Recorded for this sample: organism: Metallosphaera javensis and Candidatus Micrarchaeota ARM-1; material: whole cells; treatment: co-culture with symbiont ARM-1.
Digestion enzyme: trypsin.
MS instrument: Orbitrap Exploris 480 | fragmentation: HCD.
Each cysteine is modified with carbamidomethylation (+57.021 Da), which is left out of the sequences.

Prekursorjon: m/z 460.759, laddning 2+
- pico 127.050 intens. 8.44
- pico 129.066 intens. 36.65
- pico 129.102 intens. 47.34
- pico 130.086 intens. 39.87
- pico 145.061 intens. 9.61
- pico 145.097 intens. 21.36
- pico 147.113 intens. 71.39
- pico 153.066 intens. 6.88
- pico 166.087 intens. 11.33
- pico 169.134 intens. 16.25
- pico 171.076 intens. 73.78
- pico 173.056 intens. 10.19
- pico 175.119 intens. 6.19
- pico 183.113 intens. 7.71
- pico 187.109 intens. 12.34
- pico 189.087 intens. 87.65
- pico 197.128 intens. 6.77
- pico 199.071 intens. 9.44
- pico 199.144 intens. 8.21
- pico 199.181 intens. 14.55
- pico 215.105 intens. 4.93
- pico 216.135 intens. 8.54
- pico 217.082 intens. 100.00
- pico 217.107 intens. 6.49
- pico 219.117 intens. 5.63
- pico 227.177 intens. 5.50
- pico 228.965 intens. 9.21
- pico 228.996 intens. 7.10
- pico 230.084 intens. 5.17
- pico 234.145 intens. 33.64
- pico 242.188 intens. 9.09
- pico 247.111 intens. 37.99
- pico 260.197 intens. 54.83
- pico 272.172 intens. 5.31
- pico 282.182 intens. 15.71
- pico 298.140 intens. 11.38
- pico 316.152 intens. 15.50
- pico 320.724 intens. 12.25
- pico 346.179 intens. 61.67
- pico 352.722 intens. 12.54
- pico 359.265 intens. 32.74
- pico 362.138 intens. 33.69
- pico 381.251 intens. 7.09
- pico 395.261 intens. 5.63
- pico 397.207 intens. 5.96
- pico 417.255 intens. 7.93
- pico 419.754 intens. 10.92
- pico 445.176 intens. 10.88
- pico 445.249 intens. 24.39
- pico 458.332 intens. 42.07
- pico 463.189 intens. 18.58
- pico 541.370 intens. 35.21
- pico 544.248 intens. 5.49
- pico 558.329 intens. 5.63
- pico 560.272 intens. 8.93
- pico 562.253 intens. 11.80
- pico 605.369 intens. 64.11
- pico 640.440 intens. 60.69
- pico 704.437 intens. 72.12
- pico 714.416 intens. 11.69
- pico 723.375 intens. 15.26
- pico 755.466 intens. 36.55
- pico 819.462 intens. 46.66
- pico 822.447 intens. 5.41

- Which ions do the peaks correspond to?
  y1 +K 147.113, y2 +L 260.197, y3 +V 359.265, y4 +V 458.332, y5 +M[+15.9949] 605.369, y6 +V 704.437, y6++ 352.722, y7 +D 819.462, b2 +TD 217.082, b3 +V 316.152, b4 +M[+15.9949] 463.189, b5 +V 562.253, y1-H2O 129.102, y1-NH3 130.086, y2-H2O 242.188, y5-CH4SO 541.370, y6-CH4SO 640.440, y6-CH4SO++ 320.724, y7-CH4SO 755.466, b2-H2O 199.071, b3-H2O 298.140, b4-H2O 445.176, b5-H2O 544.248, a2 189.087, internal DV-CO 187.109, internal VV 199.144, internal DV 215.105, internal VM[+15.9949]-CO 219.117, internal VM[+15.9949] 247.111, internal VM[+15.9949]V 346.179, internal DVM[+15.9949] 362.138, internal VM[+15.9949]VV 445.249

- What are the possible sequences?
  TDVM[+15.9949]VVLK (near certain, 99%)